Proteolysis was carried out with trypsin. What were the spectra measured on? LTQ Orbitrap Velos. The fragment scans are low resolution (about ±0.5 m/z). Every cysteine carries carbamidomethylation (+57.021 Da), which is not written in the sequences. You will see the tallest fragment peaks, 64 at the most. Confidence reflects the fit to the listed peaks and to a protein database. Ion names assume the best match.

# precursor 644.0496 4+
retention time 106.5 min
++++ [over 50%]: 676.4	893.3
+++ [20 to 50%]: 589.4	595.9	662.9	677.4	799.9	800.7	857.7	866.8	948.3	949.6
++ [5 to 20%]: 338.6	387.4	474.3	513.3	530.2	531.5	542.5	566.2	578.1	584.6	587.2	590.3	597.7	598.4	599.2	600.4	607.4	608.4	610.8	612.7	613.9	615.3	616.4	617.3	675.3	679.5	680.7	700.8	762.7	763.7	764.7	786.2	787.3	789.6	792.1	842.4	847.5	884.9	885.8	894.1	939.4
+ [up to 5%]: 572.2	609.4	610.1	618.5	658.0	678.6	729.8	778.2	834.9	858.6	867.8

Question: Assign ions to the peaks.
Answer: 474.3 [y3], 566.2 [b5], 589.4 [y4], 590.3 [y4 isotope], 676.4 [y5], 677.4 [y5 isotope], 679.5 [b6], 764.7 [b12^2], 789.6 [y6], 799.9 [b13^2], 800.7 [b19^3], 842.4 [b7], 866.8 [y13^2], 893.3 [b14^2], 948.3 [y14^2], 949.6 [b15^2]

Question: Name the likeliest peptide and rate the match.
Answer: LHSNNLYCDCHLAWLSDWLR (99%)

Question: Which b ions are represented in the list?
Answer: b5, b6, b7, b12, b13, b14, b15 and b19.

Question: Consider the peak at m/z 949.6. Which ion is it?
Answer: The ion observed at m/z 949.6 is b15^2. It represents the first 15 residues (LHSNNLYCDCHLAWL), charge 2+.

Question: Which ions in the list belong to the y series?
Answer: y3, y4, y5, y6, y13 and y14.

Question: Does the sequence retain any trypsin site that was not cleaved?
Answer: The peptide contains none.